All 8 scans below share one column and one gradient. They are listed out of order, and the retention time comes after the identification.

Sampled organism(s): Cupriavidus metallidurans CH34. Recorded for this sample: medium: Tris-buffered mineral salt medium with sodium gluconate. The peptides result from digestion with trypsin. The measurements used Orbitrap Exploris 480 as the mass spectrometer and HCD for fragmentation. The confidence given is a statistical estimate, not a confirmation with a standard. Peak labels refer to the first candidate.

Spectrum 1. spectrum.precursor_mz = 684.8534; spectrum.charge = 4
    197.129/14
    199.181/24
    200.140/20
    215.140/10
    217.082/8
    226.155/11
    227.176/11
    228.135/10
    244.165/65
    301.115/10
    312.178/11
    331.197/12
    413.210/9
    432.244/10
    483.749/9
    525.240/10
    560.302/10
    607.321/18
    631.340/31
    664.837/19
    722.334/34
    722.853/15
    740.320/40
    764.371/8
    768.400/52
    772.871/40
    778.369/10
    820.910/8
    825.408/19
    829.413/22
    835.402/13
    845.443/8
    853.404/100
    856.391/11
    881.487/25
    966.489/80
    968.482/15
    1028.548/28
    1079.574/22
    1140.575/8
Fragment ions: y2 +PK (244.165), y3 +S (331.197), y4 +T (432.244), y5 +Q (560.302), y6 +A (631.340), y7 +H (768.400), y8 +I (881.487), y9 +F (1028.548), y11 2+ +GQ (607.321), y12 2+ +D (664.837), y14 2+ +TD (772.871), y15 2+ +L (829.413), b7 (740.320), b8 +L (853.404), b9 +L (966.489), b9 2+ (483.749), b10 +L (1079.574), y2-H2O (226.155), b8-H2O (835.402), a8 (825.408), internal LT-H2O (197.129), internal LL-CO (199.181), internal LT (215.140), internal DT (217.082), internal LL (227.176), internal DGQ (301.115)
Likeliest peptide: LDHDTTGLLLLTDDGQFIHAQTSPK, probability 99%
Elution time: 112.2 minutes

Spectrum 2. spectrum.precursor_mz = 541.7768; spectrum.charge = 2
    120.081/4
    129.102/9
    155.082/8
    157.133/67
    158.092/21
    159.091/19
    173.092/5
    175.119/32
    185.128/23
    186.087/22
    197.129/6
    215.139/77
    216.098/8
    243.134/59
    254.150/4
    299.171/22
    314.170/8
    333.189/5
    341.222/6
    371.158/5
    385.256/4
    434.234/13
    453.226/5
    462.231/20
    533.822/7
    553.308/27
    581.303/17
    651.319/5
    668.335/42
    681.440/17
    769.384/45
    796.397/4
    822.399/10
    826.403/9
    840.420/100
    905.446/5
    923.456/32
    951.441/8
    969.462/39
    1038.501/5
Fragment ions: y1 +R (175.119), y3 +SA (333.189), y4 +T (434.234), y5 +F (581.303), y6 +S (668.335), y7 +T (769.384), y8 +A (840.420), y9 +E (969.462), b2 +IE (243.134), b3 +A (314.170), y1-NH3 (158.092), a2 (215.139), internal AT-H2O (155.082), internal AT (173.092), Imm-F (120.081)
Likeliest peptide: IEATSFTSAR, probability 99%
Elution time: 40.2 minutes

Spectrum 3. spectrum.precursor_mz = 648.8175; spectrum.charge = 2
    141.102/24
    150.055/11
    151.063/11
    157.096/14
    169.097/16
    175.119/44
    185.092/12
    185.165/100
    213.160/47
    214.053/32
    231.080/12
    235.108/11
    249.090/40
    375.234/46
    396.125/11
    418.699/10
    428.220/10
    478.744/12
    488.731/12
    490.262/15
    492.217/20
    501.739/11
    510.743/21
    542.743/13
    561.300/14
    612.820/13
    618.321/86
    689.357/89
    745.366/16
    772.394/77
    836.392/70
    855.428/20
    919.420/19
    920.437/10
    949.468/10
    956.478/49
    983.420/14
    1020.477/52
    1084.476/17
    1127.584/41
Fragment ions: y1 +R (175.119), y3 +SI (375.234), y4 +D (490.262), y5 +A (561.300), y6 +G (618.321), y7 +A (689.357), y8 +M(ox) (836.392), y8 2+ (418.699), y9 +M(ox) (983.420), y9 2+ (492.217), y10 +T (1084.476), y10 2+ (542.743), b2 +IV (213.160), y8-CH4SO (772.394), y10-CH4SO (1020.477), y10-CH4SO 2+ (510.743), a2 (185.165), internal TM(ox)-H2O (231.080), internal TM(ox) (249.090), internal TM(ox)M(ox) (396.125)
Likeliest peptide: IVTM(ox)M(ox)AGADSIR, probability 99%
Elution time: 33.6 minutes

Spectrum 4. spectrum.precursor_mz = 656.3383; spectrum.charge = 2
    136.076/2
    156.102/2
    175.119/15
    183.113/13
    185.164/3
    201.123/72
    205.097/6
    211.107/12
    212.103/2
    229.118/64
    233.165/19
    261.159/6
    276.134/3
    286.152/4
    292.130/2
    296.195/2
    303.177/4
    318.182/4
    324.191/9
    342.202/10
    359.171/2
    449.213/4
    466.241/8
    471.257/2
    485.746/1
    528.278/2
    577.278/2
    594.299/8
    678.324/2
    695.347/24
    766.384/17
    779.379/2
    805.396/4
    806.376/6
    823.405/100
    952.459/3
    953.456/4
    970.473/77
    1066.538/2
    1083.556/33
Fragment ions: y1 +R (175.119), y2 +Q (303.177), y3 +Y (466.241), y4 +Q (594.299), y5 +T (695.347), y6 +A (766.384), y7 +G (823.405), y8 +F (970.473), y9 +L (1083.556), b2 +EV (229.118), b3 +L (342.202), y2-NH3 (286.152), y3-NH3 (449.213), y4-NH3 (577.278), y5-NH3 (678.324), y7-H2O (805.396), y7-NH3 (806.376), y8-H2O (952.459), y9-NH3 (1066.538), b2-H2O (211.107), b3-H2O (324.191), b4-H2O (471.257), b5-H2O (528.278), a2 (201.123), internal FG (205.097), internal LF-CO (233.165), internal LF (261.159), internal FGA (276.134), internal QY (292.130), internal LFG (318.182), Imm-Y (136.076)
Likeliest peptide: EVLFGATQYQR, probability 99%
Elution time: 64.4 minutes

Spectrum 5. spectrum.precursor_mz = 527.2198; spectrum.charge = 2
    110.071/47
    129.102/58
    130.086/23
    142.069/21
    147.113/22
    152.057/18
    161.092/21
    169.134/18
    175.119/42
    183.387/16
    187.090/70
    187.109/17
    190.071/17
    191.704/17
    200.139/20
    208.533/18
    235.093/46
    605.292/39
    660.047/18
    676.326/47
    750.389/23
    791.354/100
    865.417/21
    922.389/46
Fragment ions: y1 +R (175.119), y5 (605.292), y6 +A (676.326), y7 +D (791.354), y8 +M (922.389), a2 (235.093)
Likeliest peptide: MMDATEAER, probability 99%
Elution time: 25.2 minutes

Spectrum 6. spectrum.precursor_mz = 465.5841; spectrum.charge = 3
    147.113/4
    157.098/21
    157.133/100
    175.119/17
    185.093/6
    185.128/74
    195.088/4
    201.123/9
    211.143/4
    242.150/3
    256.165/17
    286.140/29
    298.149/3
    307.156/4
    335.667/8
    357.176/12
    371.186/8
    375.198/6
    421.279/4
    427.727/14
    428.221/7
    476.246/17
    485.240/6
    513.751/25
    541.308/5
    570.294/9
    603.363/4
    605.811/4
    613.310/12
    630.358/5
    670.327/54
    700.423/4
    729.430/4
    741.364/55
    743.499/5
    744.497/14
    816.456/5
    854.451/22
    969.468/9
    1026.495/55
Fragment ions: y1 +R (175.119), y3 +AE (375.198), y4 +T (476.246), y5 +H (613.310), y5 2+ (307.156), y6 +G (670.327), y6 2+ (335.667), y7 +A (741.364), y7 2+ (371.186), y8 +L (854.451), y8 2+ (427.727), y9 +D (969.468), y9 2+ (485.240), y10 +G (1026.495), y10 2+ (513.751), y11 2+ +I (570.294), y12 2+ +A (605.811), b2 +IA (185.128), b3 +A (256.165), y5-H2O 2+ (298.149), a2 (157.133), internal GH (195.088), internal AIG (242.150), internal IGD (286.140), internal AIGD (357.176)
Likeliest peptide: IAAIGDLAGHTAER, probability 99%
Elution time: 51.7 minutes

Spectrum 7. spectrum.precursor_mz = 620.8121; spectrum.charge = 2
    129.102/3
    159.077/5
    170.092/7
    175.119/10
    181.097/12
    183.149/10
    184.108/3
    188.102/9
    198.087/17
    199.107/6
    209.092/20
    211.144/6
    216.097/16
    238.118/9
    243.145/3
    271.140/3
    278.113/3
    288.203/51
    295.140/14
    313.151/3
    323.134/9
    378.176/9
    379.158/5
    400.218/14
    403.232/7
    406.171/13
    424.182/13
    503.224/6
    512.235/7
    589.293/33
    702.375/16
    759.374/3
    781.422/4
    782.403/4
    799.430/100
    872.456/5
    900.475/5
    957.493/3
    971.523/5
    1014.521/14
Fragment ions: y1 +R (175.119), y2 +L (288.203), y3 +D (403.232), y5 +GE (589.293), y6 +L (702.375), y7 +P (799.430), y7 2+ (400.218), y8 +T (900.475), y9 +G (957.493), y10 +G (1014.521), y7-H2O (781.422), y7-NH3 (782.403), b2-H2O (209.092), b4-H2O (323.134), b5-H2O (424.182), a2 (199.107), internal GT (159.077), internal PL-CO (183.149), internal GGT-H2O (198.087), internal PL (211.144), internal GGT (216.097), internal PGGT (313.151), internal PLGED (512.235)
Likeliest peptide: EPGGTPLGEDLR, probability 99%
Probably mixed in: GGGVVLNVNDAAR (2+, m/z 621.33): b4 (271.140), y7 (759.374), y8 (872.456), y9 (971.523)
Elution time: 51.7 minutes

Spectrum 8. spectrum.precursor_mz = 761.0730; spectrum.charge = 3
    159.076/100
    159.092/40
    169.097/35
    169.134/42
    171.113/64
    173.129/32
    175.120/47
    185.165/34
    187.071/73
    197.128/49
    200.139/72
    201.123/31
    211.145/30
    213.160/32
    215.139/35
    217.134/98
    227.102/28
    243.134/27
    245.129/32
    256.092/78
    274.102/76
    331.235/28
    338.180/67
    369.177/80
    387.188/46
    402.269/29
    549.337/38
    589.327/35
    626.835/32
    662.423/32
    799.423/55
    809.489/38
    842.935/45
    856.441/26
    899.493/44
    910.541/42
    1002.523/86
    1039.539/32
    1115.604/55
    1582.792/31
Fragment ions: y3 +AIK (331.235), y4 +A (402.269), y5 +F (549.337), y6 +L (662.423), y7 +F (809.489), y8 +T (910.541), y14 (1582.792), b2 +DA (187.071), b3 +S (274.102), b4 +L (387.188), y19-NH3 2+ (1039.539), b3-H2O (256.092), b4-H2O (369.177), a2 (159.076)
Likeliest peptide: DASLIAKPTSEEETFLFAAIK, probability 99%
Elution time: 134.5 minutes